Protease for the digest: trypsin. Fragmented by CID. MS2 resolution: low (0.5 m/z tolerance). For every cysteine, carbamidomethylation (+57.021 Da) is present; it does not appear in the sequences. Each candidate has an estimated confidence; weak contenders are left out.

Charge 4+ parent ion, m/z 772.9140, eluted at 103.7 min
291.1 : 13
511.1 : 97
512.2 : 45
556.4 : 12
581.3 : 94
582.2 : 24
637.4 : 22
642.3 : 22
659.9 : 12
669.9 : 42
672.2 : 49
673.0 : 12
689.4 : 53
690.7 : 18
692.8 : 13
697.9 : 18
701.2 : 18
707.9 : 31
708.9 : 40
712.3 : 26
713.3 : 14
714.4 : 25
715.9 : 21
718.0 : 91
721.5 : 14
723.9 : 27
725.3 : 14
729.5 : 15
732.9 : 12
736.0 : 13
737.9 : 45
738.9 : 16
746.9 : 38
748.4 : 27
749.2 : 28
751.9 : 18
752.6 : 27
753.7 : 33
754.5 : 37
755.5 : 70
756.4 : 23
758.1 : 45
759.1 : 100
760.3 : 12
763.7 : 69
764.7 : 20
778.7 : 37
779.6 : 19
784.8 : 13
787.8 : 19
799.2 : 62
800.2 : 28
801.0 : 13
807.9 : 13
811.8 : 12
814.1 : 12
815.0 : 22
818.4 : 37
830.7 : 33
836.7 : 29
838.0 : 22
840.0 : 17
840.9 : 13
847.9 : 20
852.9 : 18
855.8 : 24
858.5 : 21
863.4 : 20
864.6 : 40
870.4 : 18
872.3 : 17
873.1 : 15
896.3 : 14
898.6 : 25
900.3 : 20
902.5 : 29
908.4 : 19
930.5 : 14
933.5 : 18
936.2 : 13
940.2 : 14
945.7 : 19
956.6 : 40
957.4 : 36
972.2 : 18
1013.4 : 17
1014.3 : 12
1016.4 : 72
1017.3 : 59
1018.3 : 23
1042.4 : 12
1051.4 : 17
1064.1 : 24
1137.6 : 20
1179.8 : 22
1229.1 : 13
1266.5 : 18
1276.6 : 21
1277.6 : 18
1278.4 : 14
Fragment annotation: 581.3 = y5, 712.3 = y6, 737.9 = y13(2+), 838.0 = y15(2+), 707.9 = b15(2+), 807.9 = b17(2+), 864.6 = b18(2+), 1064.1 = b22(2+), 799.2 = b17-H2O(2+) or y7, 582.2 = y5 13C, 713.3 = y6 13C
Peptide: AVLTIDETGTEAAAATVLQVATYSMPPIVR
Match probability: 90%
Modifications: none; Formula: C136H226N34O45S; Calculated monoisotopic mass: 3087.6162 Da; Mass error: +3.5 ppm; Intensity explained: 14%; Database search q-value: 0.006